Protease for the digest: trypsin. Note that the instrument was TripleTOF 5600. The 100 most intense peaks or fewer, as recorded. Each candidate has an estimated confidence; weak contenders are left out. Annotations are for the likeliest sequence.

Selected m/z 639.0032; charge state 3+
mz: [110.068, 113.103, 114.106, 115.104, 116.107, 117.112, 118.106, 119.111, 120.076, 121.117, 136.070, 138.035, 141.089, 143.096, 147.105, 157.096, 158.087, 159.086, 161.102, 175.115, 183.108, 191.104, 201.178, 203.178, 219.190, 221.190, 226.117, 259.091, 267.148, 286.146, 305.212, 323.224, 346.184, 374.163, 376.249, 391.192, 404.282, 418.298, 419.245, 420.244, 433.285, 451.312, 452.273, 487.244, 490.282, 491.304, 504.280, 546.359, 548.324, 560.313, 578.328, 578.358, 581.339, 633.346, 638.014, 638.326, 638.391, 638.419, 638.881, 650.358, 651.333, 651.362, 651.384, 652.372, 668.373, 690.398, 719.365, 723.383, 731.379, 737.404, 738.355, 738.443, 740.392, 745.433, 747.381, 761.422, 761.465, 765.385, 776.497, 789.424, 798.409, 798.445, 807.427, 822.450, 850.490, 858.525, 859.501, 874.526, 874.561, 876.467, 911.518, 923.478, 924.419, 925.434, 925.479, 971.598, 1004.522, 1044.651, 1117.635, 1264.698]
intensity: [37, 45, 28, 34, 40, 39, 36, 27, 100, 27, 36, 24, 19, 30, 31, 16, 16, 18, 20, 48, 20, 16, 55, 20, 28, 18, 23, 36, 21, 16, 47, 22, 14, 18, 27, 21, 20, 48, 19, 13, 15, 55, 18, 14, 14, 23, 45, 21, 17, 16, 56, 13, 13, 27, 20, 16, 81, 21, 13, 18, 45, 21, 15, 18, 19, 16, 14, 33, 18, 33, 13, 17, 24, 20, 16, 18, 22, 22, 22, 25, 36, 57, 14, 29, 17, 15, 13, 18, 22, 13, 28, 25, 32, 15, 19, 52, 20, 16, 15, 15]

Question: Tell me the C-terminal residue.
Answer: Arginine, i.e. R.

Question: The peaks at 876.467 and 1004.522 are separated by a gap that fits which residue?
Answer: The distance between the peaks is 128.055, which fits the residue mass of glutamine (Q), 128.059.

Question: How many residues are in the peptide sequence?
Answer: A total of 13 residues.

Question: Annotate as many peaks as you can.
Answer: b2+ = 578.328 | tag ion = 305.212 | y4+ = 504.280 | tag reporter = 113.103 | y5+ = 651.333 | tag reporter = 116.107 | tag reporter = 117.112 | tag reporter = 118.106 | y6+ = 798.409 | tag reporter = 115.104 | tag reporter = 114.106 | y7+ = 911.518 | tag reporter = 121.117 | tag reporter = 119.111 | y5-H2O+ = 633.346 | b4+ = 789.424 | b1+ = 491.304 | y3+ = 391.192 | b6+ = 1004.522 | y3-NH3+ = 374.163 | b2-H2O+ = 560.313 | y4-NH3+ = 487.244 | b5+ = 876.467

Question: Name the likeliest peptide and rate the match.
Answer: {"(+304.21)-WSPNSQLFFITDR": 0.99}

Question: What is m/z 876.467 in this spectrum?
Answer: The annotation at m/z 876.467 is b5+, which stands for the first 5 residues (WSPNS), charge 1+.